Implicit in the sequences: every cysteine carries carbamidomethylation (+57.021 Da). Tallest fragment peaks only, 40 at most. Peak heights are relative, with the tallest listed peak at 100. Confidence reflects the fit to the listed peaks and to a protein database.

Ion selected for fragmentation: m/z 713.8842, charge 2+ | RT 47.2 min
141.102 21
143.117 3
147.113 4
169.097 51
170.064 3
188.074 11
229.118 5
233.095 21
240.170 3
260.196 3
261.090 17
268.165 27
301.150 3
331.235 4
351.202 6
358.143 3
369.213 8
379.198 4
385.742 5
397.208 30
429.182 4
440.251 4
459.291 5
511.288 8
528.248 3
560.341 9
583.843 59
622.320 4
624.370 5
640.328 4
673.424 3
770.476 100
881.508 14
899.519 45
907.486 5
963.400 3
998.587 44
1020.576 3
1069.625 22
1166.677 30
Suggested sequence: MEPAVEPLTQALK
Confidence: secure, 99%
Mods: none; Precursor mass error: +0.1 ppm; Bond coverage: 11 of 12; Protein: Malonyl-CoA-acyl carrier protein transacylase, mitochondrial (MCAT, Q8IVS2); Taxon: Homo sapiens; Neutral mass: 1425.754 Da; Order not shown by the fragments: M1-E2
Identified fragments: {"y7": 770.476, "y11++": 583.843, "internal-PA": 169.097, "y8": 899.519, "y9": 998.587, "internal-EPAV": 397.208, "y11": 1166.677, "internal-PAV": 268.165, "y10": 1069.625, "internal-PA-CO": 141.102, "a2": 233.095, "b2": 261.090, "y8-H2O": 881.508, "y5": 560.341, "internal-PLTQA": 511.288, "internal-PLTQAL": 624.370, "y7++": 385.742, "y4": 459.291, "internal-VE": 229.118, "b4": 429.182, "y3": 331.235, "y1": 147.113, "internal-PLTQ": 440.251, "b5": 528.248, "b3": 358.143, "y2": 260.196, "y6": 673.424, "internal-TQA": 301.150}

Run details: Organism(s): Homo sapiens. Fragmentation: HCD.